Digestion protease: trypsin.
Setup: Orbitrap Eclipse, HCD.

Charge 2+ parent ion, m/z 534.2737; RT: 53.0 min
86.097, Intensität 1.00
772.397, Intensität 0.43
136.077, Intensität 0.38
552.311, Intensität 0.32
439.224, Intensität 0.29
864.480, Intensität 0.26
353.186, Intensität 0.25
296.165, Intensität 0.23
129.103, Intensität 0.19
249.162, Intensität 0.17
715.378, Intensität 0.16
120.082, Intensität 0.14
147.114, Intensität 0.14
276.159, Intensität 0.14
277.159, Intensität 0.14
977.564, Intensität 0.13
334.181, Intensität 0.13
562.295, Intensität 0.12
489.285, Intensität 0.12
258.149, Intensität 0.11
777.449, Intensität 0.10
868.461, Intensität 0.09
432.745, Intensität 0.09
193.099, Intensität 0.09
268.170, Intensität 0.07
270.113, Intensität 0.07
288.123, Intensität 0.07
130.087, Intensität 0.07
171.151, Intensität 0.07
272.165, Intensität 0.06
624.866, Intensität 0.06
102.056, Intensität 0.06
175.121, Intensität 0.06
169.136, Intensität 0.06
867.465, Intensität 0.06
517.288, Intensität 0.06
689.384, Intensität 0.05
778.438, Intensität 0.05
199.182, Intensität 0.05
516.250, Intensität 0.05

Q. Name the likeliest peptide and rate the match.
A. (pyro)-QALGYIYEK
Reliability: almost certain, 99%

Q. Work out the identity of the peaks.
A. [(147.114, "y1"), (276.159, "y2"), (439.224, "y3"), (552.311, "y4"), (715.378, "y5"), (772.397, "y6"), (296.165, "b3"), (353.186, "b4"), (516.250, "b5"), (129.103, "y1-H2O"), (130.087, "y1-NH3"), (258.149, "y2-H2O"), (867.465, "y7-H2O"), (868.461, "y7-NH3"), (268.170, "a3"), (86.097, "immonium L/I"), (102.056, "immonium E"), (136.077, "immonium Y")]
Likely co-fragmented peptide: LYGVEPVESAILSGGKPGPHK (4+, m/z 534.54): b2 277.159, b3 334.181, b5 562.295, y8 777.449, y9 864.480, y10 977.564